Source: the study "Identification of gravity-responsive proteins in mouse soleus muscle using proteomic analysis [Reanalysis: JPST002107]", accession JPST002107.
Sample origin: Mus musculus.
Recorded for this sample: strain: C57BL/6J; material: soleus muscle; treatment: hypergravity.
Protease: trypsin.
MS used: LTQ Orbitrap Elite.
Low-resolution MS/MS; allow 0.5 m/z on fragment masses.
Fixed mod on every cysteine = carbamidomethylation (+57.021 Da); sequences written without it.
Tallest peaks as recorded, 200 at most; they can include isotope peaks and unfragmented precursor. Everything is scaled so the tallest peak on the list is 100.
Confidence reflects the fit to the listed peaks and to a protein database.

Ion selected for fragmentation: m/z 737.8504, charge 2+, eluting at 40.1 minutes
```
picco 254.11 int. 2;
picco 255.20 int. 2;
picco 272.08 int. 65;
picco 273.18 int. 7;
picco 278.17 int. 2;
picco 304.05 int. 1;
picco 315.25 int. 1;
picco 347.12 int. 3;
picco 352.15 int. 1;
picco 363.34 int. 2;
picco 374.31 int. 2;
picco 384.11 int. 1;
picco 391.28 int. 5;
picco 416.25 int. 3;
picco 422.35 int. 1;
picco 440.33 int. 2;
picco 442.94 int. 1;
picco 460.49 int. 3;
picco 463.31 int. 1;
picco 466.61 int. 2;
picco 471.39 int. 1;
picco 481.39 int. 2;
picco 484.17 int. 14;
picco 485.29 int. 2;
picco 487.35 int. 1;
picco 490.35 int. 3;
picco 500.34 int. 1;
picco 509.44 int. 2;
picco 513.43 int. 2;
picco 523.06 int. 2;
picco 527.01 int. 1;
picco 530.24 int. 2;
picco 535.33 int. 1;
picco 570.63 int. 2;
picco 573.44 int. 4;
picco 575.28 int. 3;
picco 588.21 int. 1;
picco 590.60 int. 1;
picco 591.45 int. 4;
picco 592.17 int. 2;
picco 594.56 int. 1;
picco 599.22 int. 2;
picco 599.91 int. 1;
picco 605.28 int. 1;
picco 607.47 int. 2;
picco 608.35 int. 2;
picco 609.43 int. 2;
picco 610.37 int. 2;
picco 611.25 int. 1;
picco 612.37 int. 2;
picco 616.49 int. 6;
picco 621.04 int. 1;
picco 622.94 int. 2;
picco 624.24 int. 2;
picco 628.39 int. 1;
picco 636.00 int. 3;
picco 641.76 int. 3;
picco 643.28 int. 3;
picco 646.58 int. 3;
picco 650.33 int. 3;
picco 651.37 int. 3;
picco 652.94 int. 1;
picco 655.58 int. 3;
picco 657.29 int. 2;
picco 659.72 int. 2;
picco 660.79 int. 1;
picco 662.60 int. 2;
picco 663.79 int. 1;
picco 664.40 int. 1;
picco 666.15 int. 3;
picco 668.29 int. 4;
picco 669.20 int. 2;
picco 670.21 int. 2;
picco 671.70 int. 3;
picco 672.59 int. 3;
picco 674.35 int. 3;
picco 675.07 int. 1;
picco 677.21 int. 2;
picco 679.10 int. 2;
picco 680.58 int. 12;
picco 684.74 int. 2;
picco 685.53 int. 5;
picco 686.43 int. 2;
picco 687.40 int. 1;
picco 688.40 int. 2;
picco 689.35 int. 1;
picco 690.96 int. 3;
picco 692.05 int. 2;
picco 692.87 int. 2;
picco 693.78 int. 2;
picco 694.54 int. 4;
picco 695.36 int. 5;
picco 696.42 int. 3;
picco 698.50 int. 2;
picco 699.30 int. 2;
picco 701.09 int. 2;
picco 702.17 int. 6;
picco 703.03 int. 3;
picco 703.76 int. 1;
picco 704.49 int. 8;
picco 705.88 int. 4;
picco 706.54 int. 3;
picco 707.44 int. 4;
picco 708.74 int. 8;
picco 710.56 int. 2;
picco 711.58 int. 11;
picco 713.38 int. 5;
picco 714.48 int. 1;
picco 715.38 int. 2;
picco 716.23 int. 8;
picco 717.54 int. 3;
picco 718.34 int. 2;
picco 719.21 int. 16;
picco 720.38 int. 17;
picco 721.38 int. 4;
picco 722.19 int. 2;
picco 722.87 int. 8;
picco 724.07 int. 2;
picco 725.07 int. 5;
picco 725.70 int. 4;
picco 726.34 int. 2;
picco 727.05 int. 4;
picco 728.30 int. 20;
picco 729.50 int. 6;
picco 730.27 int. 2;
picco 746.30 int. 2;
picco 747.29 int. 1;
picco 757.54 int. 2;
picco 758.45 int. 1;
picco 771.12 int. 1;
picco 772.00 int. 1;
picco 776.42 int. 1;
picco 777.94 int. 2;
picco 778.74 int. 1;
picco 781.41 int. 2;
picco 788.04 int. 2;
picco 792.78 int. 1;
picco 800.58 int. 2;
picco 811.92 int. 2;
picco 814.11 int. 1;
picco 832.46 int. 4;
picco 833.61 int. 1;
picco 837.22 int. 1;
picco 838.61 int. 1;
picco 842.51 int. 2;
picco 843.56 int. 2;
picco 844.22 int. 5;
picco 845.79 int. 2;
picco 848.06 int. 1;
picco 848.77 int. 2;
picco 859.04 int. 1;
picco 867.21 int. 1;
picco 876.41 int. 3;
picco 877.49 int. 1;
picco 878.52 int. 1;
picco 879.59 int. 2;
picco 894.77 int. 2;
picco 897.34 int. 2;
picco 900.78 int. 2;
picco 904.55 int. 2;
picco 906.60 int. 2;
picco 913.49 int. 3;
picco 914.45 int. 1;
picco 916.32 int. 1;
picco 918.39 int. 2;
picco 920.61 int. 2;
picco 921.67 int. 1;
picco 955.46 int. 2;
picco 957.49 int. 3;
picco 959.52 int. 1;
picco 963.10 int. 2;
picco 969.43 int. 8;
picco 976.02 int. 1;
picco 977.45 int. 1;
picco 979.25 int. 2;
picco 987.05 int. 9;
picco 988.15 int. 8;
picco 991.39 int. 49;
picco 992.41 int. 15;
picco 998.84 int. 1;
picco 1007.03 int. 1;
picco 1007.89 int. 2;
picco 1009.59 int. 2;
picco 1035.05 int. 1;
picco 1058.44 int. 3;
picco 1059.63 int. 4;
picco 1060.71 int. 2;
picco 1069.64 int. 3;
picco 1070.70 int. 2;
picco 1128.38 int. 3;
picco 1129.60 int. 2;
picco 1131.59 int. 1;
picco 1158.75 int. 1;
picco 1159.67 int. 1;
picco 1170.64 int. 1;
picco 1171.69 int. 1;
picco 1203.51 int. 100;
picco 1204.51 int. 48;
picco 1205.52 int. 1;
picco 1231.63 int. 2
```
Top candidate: none found